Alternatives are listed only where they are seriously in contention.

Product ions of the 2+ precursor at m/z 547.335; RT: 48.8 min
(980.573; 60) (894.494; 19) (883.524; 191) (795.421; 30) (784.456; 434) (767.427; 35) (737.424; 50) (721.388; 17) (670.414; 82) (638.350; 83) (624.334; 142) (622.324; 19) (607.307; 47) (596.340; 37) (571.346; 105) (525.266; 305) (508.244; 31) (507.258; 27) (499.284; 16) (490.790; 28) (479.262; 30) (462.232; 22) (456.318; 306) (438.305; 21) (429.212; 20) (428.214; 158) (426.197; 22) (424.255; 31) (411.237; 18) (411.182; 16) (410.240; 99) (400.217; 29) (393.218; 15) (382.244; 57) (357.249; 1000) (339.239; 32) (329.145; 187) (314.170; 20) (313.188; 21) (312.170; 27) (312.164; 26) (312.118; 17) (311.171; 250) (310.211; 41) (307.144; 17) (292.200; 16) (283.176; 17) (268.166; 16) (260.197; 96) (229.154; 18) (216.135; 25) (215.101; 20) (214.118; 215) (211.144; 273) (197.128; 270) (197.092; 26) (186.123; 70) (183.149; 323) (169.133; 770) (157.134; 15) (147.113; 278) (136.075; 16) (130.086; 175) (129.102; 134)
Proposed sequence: IPVNVDVPIK
Estimated probability: 99%
Molecular formula: C51H88N12O14; Calculated monoisotopic mass: 1092.6543 Da; Bonds covered: 9 of 9; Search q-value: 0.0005; Observed mass: 1092.655 Da; Order taken from the database: none
Peak annotations: 147.113 y1; 260.197 y2; 357.249 y3; 456.318 y4; 571.346 y5; 670.414 y6; 784.456 y7; 883.524 y8; 980.573 y9; 490.790 y9++; 211.144 b2; 310.211 b3; 424.255 b4; 638.350 b6; 737.424 b7; 129.102 y1-H2O; 130.086 y1-NH3; 339.239 y3-H2O; 438.305 y4-H2O; 767.427 y7-NH3; 292.200 b3-H2O; 183.149 a2; 169.133 int. PV-CO; 186.123 int. VN-CO; 197.128 int. PV; 214.118 int. VN; 215.101 int. VD; 311.171 int. PVN; 313.188 int. VNV; 314.170 int. VDV; 329.145 int. NVD; 410.240 int. PVNV; 428.214 int. VNVD; 525.266 int. PVNVD; 624.334 int. PVNVDV

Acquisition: Trypsin shaving of the conidial surface of four Aspergillus species (A. fumigatus, A. fischeri, A. oerlinghausenensis, A. lentulus) in resting and swollen (4 h germinated) conidia. The aim is to find surface proteins unique to A. fumigatus. Three biological replicates per species. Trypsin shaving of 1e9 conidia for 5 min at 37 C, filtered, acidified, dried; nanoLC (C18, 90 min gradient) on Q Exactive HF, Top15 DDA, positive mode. Sample details: material: conidial surface peptides (trypsin shaving); medium: potato dextrose agar. The digestion used trypsin. Acquired on Q Exactive HF.